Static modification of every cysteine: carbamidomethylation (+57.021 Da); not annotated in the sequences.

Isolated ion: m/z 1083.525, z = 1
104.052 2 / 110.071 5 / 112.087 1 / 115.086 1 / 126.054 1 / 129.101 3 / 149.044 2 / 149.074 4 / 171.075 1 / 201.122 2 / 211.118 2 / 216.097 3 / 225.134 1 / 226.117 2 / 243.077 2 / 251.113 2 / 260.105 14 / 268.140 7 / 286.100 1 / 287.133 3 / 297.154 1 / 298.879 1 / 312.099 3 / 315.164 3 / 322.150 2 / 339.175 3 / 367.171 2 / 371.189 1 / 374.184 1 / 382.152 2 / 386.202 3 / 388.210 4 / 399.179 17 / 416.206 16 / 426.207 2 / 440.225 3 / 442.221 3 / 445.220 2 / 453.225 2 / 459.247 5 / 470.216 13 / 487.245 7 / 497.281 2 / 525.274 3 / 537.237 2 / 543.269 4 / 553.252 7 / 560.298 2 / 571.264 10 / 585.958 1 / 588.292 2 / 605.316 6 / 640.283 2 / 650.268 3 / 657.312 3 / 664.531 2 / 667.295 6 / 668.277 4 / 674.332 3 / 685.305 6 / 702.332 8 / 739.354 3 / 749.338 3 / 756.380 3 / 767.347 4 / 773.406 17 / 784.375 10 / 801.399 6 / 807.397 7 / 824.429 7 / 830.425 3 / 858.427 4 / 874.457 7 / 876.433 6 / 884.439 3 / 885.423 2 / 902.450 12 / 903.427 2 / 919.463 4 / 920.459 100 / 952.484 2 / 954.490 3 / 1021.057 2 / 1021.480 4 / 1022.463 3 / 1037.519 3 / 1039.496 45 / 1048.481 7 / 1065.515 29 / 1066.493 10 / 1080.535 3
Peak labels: 104.05 is Imm-M, 112.09 is Imm-R-NH3, 260.11 is b2, 287.13 is int(ATN), 297.15 is int(TNV-H2O), 315.16 is int(TNV), 386.20 is int(ATNV), 388.21 is a3, 416.21 is b3, 459.25 is a4, 470.22 is b4-NH3, 487.25 is b4, 560.30 is a5, 571.26 is b5-NH3, 588.29 is b5, 685.31 is b6-NH3, 702.33 is b6, 773.41 is a7, 784.38 is b7-NH3, 801.40 is b7, 807.40 is y7-NH3, 824.43 is y7, 874.46 is a8, 884.44 is b8-H2O, 885.42 is b8-NH3, 902.45 is b8, 952.48 is y8, 1065.52 is precursor-H2O, 1066.49 is precursor-NH3
Rank 1: MQRATNVTY
Match probability: 0.99
Mods: none | Chemical formula: C45H74N14O15S | Monoisotopic mass: 1082.5179 Da | Share of listed intensity explained: 39% | Neutral mass: 1082.518 Da | Residues whose order the peaks leave open: none

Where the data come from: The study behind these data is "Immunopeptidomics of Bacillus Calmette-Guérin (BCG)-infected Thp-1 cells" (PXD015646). The peptides went into the measurement without being digested by a protease. Measurements were performed with Orbitrap Fusion Lumos as the instrument.